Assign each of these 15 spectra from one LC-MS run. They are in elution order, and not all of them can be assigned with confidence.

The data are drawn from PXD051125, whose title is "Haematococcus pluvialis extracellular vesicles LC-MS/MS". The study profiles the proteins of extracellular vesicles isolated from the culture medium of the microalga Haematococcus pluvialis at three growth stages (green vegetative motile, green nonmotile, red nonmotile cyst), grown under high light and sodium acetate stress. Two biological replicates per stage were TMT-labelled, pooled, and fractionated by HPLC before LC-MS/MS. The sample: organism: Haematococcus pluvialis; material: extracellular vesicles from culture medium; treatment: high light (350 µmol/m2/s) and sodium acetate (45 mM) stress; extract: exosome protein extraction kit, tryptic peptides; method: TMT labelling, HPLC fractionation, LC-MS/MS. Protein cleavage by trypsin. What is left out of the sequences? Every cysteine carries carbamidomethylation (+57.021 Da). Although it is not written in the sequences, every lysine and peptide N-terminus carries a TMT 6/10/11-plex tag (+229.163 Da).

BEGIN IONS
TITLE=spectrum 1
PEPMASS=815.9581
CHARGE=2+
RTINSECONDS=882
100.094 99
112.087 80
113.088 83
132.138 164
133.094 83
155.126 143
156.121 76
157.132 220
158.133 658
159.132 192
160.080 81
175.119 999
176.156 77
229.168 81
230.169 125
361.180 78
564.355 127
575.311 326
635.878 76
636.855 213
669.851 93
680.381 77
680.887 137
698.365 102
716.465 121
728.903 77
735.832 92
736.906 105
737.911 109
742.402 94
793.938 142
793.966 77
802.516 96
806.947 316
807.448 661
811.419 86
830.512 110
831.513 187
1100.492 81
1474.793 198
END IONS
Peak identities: y1 175.119 | precursor-17^2 807.448 | y5 575.311 | precursor-18^2 806.947 | y9^2 636.855 | whole tag 230.169 | b2 716.465 | b3 830.512 | a3 802.516 | imm. R-17 112.087 | y3 361.180 | b9^2 728.903 | b7^2 635.878
Top candidate: EKNPELTGER (98%)

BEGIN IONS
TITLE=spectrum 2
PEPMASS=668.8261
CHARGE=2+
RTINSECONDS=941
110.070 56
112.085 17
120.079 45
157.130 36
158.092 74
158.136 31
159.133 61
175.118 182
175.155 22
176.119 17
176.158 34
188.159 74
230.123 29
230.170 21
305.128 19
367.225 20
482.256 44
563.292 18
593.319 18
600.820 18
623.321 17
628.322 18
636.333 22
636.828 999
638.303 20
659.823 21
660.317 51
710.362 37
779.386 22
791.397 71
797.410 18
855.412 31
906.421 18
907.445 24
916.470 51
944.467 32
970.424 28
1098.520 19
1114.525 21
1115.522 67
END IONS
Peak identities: precursor-64^2 636.828 | y1 175.118 | y1-17 158.092 | imm. H 110.070 | a6 916.470 | precursor-17^2 660.317 | imm. F 120.079 | b2 482.256 | b4 710.362 | b6 944.467 | y7 855.412 | y8 970.424 | b5-18 779.386 | whole tag 230.170 | precursor-18^2 659.823 | b1 367.225 | y2-17 305.128 | y5-64 563.292 | b5 797.410
Top candidate: HDVESFAM(ox)R (85%)

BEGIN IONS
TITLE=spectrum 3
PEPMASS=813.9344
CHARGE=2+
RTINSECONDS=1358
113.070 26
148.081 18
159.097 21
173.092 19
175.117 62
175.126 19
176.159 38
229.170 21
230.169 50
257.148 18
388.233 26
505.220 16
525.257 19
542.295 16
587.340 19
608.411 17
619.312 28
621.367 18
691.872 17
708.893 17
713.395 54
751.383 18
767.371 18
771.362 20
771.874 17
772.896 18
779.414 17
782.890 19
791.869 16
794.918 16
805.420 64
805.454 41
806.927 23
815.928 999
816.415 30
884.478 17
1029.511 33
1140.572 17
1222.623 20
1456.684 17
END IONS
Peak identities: precursor-17^2 805.420 | y1 175.117 | b5 713.395 | whole tag 230.169 | y10 1029.511 | b2 388.233 | y12-17 1222.623 | b9 1140.572
Top candidate: SAPLDNSPEAVAAR (90%)

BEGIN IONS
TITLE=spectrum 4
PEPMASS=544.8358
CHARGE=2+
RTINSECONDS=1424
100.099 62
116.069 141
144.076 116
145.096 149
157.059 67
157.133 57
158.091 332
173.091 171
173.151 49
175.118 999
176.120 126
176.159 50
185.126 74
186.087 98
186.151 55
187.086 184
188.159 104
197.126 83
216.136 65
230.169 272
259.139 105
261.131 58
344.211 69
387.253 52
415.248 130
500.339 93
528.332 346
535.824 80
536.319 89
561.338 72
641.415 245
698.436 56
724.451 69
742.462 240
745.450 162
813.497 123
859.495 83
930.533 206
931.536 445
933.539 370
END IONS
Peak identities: y1 175.118 | b3 528.332 | y1-17 158.091 | whole tag 230.169 | b4 641.415 | b5 742.462 | int(TA) 173.091 | y7 745.450 | int(TA-28) 145.096 | b2 415.248 | y1 13C 176.120 | b6 813.497 | y2-17 259.139 | a3 500.339 | precursor-17^2 536.319 | precursor-18^2 535.824 | int(AL) 185.126 | y5 561.338 | b5-18 724.451 | b1 344.211 | int(AL-28) 157.133 | a2 387.253
Top candidate: NALLTATR (99%)

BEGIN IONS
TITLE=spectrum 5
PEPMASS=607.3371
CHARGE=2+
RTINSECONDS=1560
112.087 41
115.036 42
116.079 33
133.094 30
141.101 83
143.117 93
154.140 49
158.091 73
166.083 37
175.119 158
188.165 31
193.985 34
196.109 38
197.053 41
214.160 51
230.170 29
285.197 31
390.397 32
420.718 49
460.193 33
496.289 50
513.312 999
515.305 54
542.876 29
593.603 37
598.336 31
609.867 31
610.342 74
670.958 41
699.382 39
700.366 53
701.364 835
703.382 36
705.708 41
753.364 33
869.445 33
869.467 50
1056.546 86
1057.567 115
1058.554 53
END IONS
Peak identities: y5 513.312 | b5 701.364 | y1 175.119 | y6-18 610.342 | y1-17 158.091 | b3 515.305 | y5-17 496.289 | b7 869.467 | imm. R-17 112.087 | y7 699.382 | precursor-18^2 598.336 | whole tag 230.170
Top candidate: GDIADPAGLR (90%)

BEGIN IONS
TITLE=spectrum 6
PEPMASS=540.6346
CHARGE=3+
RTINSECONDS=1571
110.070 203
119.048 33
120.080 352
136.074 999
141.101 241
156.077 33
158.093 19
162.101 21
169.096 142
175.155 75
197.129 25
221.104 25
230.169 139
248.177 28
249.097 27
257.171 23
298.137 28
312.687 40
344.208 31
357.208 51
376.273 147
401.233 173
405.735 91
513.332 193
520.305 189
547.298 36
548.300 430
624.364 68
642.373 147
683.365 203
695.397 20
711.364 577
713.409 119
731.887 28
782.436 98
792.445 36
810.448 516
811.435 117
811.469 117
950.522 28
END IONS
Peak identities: imm. Y 136.074 | b4 711.364 | precursor^2 810.448 | b3 548.300 | imm. F 120.080 | int(PA-28) 141.101 | a4 683.365 | imm. H 110.070 | y2 513.332 | a3 520.305 | b2 401.233 | y1 376.273 | y3 642.373 | int(PA) 169.096 | whole tag 230.169 | y4 713.409 | y5^2 405.735 | y3-18 624.364 | y4^2 357.208 | y3-18^2 312.687 | y5-18 792.445 | b1 344.208 | int(PAE) 298.137 | int(VP) 197.129 | y2^2 257.171 | y4-18 695.397
Top candidate: NGFYVPAEHK (99%)

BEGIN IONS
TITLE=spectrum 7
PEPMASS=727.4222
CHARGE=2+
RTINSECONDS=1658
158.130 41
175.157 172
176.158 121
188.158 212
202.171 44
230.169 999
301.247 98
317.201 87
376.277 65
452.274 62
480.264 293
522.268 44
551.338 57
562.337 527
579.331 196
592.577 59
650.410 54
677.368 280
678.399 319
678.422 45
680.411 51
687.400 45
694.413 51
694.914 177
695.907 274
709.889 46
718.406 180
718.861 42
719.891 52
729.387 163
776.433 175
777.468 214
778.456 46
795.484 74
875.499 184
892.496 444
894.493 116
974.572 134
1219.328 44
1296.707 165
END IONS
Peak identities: whole tag 230.169 | b4 678.399 | b2 480.264 | b3 579.331 | y6 875.499 | precursor-18^2 718.406 | y5 776.433 | y7 974.572 | y1 376.277 | a3 551.338 | a4 650.410
Top candidate: YSVVSPDTK (40%); alternatively SYVVVNGEK selected as M+1 (10%)
More than one peptide fits the precursor and some of the fragments.

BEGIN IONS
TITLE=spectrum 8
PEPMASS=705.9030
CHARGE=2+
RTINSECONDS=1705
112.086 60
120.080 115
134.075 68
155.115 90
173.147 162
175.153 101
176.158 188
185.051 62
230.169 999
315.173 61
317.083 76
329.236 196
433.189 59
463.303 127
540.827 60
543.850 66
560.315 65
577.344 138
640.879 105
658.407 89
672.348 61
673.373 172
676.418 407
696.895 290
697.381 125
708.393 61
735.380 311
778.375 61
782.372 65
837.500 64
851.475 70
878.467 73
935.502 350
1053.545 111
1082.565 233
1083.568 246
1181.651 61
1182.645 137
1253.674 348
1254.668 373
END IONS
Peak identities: whole tag 230.169 | y4 676.418 | y7 935.502 | b5 735.380 | precursor-18^2 696.895 | y8 13C 1083.568 | y8 1082.565 | b1 329.236 | y3 577.344 | y2 463.303 | precursor-17^2 697.381 | imm. F 120.080 | y4-18 658.407 | y6 878.467 | y3-17 560.315
Top candidate: VFGSDVNSK (99%)

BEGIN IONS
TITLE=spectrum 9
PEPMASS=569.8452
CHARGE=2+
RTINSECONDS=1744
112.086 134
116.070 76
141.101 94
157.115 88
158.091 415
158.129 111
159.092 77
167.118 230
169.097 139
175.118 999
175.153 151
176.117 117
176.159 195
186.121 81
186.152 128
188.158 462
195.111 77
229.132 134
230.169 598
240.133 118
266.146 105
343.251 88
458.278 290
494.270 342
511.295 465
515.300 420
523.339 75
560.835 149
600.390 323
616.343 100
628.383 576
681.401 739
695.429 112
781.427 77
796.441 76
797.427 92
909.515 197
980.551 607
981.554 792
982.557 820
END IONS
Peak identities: y1 175.118 | y7 681.401 | whole tag 230.169 | b4 628.383 | y5 511.295 | b3 515.300 | y1-17 158.091 | y5-17 494.270 | a4 600.390 | b2 458.278 | int(PP-28) 167.118 | precursor-18^2 560.835 | int(PA) 169.097 | imm. R-17 112.086 | int(PAA) 240.133 | int(PA-28) 141.101 | b1 343.251 | y1-17 13C 159.092 | int(PP) 195.111
Top candidate: LDGIPPAAR (75%)

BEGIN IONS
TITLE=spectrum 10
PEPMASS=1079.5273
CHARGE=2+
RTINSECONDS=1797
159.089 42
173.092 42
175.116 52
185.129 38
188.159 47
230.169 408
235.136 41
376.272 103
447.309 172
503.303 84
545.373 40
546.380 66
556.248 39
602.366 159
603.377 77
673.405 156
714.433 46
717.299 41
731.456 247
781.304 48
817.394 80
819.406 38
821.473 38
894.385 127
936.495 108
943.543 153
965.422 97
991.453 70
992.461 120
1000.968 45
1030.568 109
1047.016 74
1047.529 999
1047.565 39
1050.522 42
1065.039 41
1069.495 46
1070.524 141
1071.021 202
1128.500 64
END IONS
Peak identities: precursor-64^2 1047.529 | whole tag 230.169 | y5 731.456 | precursor-17^2 1071.021 | y2 447.309 | y7 943.543 | precursor-18^2 1070.524 | b5 894.385 | y8 1030.568 | y1 376.272 | b6 965.422 | y3 546.380 | b7 1128.500 | b4 781.304 | y5-17 714.433 | b4-64 717.299
Top candidate: DCM(ox)ELAYSPDNAVAK (99%)

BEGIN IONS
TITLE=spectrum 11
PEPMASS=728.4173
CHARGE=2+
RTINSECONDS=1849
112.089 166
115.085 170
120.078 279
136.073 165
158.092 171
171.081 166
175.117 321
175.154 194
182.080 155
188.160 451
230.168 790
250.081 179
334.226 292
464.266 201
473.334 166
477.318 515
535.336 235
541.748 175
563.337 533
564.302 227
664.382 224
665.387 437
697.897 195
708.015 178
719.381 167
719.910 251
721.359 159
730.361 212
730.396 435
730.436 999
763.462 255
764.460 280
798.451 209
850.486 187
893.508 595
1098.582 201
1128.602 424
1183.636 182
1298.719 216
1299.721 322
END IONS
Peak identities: whole tag 230.168 | y6 893.508 | b3 563.337 | y2 477.318 | imm. F 120.078 | b5 763.462 | precursor-17^2 719.910 | a3 535.336 | b4 664.382 | b2 464.266 | b6 850.486
Top candidate: SFVTVSETK (90%)

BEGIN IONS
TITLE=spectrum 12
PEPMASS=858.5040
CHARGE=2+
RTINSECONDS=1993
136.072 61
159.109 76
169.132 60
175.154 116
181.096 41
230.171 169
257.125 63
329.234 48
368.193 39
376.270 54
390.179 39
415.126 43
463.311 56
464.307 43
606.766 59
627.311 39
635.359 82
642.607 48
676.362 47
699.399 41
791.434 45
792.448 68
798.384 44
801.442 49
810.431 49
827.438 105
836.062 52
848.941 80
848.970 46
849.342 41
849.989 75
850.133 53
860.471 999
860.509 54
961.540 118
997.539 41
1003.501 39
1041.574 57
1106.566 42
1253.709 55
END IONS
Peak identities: whole tag 230.171 | y8 961.540 | y4 635.359 | precursor-17^2 849.989 | y2 463.311 | b11 1253.709 | y1 376.270 | y6 791.434
Top candidate: GNQLIVAGVGDSK (90%)

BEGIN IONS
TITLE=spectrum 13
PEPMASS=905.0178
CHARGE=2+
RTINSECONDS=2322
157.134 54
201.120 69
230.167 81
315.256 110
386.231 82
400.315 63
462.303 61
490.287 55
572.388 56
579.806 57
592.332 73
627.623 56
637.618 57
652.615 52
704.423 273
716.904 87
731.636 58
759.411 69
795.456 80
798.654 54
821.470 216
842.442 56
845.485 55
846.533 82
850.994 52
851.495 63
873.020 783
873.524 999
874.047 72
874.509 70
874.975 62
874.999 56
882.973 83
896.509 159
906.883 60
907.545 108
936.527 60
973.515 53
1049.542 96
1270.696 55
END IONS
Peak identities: precursor-64^2 13C 873.524 | precursor-64^2 873.020 | b4 704.423 | y5 821.470 | precursor-17^2 896.509 | a1 315.256 | a2 462.303 | b2 490.287 | b10 1270.696
Top candidate: LM(ox)TIVANPANYK (90%)

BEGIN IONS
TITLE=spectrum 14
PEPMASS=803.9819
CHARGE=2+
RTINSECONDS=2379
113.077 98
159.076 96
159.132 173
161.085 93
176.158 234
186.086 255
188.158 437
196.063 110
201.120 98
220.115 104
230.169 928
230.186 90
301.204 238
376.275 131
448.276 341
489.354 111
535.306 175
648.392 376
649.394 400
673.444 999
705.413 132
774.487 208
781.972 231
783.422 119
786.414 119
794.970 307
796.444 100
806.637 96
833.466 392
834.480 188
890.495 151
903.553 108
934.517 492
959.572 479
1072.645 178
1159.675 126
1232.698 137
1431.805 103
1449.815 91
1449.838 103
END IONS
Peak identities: y4 673.444 | whole tag 230.169 | b7 934.517 | y7 959.572 | b6 833.466 | b4 648.392 | b2 448.276 | precursor-18^2 794.970 | int(GQ) 186.086 | b1 301.204 | y5 774.487 | y8 1072.645 | b3 535.306 | b5 705.413 | y1 376.275 | y9 1159.675 | y2 489.354
Top candidate: AFSLGQTPSIK (99%)

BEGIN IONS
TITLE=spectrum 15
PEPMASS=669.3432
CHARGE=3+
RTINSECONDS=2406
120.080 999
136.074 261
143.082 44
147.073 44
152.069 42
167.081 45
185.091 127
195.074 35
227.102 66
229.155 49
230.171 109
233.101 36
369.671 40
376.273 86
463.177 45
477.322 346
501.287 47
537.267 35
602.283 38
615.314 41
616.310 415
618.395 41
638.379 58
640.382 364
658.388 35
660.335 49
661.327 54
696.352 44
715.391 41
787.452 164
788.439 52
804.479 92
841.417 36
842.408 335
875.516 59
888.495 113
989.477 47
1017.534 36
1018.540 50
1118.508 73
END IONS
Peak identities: imm. F 120.080 | b4 616.310 | y3 640.382 | y2 477.322 | b6 842.408 | imm. Y 136.074 | y4 787.452 | y5 888.495 | whole tag 230.171 | y1 376.273 | b8 1118.508 | int(PE) 227.102 | b7 989.477 | b3 501.287 | y6 1017.534
Top candidate: AAEDPEFETFYTK (99%)